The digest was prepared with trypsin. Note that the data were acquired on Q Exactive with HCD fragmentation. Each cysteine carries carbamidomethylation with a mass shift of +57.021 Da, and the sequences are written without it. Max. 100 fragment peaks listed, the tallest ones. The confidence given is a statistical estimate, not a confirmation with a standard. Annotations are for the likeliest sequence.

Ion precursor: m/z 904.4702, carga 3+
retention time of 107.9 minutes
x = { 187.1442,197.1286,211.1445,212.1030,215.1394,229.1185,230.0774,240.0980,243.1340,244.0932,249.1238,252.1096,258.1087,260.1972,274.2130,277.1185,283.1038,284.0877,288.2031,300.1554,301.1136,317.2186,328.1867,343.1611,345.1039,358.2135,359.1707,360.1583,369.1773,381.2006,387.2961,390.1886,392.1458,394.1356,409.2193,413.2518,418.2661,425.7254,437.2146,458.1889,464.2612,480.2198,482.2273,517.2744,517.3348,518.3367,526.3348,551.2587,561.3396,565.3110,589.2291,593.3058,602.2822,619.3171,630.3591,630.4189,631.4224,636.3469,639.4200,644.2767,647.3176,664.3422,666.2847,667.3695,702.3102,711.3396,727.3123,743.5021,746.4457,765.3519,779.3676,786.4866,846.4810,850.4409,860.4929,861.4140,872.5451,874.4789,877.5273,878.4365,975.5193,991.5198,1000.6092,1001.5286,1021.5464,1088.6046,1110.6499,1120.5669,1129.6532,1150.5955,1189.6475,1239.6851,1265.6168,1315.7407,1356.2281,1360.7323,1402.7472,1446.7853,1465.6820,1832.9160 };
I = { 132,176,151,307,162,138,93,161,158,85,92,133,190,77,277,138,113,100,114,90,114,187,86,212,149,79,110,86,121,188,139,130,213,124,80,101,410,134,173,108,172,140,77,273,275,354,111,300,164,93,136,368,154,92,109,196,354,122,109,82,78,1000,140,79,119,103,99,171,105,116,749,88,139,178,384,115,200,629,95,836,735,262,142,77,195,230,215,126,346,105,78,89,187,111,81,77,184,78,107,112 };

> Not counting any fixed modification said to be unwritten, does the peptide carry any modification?
Nope.

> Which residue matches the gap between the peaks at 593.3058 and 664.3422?
Taking the difference yields 71.0364, in agreement with alanine (A), residue mass 71.0371.

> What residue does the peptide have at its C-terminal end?
Lysine (K).

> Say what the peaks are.
y_2 +IK (260.20), y_3 +G (317.22), y_4 +T (418.27), y_5 +V (517.33), y_6 +L (630.42), y_7 +I (743.50), y_8 +E (872.55), y_9 +Q (1000.61), y_10 +E (1129.65), y_12 +SV (1315.74), y_13 +M (1446.79), b_5 (464.26), b_6 +E (593.31), b_7 +A (664.34), b_8^2+ +P (381.20), b_12 (1265.62), b_14-18 (1465.68), a_6 (565.31), a_7 (636.35), VEM internal (360.16), AEAP internal (369.18), PEFVE internal (602.28)

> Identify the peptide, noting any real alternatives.
* AAIHAEAPEFVEMSVEQEILVTGIK [secure]

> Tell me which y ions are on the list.
y2, y3, y4, y5, y6, y7, y8, y9, y10, y12 and y13.

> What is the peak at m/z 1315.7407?
m/z 1315.7407 = y_12; the last 12 residues (SVEQEILVTGIK), charge 1+.

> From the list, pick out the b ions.
b5, b6, b7, b8 and b12.

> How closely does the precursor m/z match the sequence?
The error is 0.0 ppm, given a calculated m/z of 904.4702.